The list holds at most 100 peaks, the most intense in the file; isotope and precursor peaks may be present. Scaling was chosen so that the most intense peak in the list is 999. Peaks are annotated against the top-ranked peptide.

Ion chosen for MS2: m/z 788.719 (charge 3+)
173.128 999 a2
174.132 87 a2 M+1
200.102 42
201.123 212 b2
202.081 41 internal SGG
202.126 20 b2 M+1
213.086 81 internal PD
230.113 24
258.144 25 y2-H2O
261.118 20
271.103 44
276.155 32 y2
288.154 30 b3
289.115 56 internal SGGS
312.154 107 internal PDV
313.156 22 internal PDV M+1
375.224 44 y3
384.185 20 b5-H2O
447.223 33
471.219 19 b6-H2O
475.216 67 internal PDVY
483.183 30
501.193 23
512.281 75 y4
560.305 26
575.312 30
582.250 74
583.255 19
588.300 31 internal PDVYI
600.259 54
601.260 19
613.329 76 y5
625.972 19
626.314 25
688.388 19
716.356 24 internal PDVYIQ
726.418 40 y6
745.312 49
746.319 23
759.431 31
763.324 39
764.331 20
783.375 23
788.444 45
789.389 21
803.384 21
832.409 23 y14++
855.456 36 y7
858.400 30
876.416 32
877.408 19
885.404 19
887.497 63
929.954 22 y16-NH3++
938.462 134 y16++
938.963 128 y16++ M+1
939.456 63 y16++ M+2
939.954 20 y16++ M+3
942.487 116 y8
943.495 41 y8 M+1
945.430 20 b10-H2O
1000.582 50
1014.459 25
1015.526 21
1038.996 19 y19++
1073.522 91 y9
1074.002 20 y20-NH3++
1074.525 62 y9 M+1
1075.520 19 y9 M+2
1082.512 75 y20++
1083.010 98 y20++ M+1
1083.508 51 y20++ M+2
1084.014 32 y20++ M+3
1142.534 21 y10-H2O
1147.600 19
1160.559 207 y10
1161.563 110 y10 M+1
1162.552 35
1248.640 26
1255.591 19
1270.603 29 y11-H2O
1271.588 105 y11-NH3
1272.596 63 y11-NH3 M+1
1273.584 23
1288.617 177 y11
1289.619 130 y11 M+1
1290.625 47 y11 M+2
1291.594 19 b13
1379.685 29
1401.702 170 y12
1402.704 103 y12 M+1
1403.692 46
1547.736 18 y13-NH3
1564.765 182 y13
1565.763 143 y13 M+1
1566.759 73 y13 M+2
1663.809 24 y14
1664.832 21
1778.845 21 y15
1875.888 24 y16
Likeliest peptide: SISGGSPDVYIQSMSELTHVEK (99%)
Modified residues: none
Molecular formula: C101H162N26O37S
Calculated mass: 2363.1315 Da
Matched intensity: 80%
Cleavages seen: 17 of 21
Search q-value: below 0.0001
Protein match: L-lysine N6-monooxygenase MbtG (BATR1942_02540, A0ABM5LUN7)
Position in protein: 282-303
Protein's organism: Bacillus atrophaeus

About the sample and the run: Species sampled: Bacillus atrophaeus ATCC 9372. Sample details: strain: ATCC 9372; material: spores; extract: SDS-PAGE single band, trypsin digest. The digesting enzyme was trypsin. Mass spectrometer used: Q Exactive HF.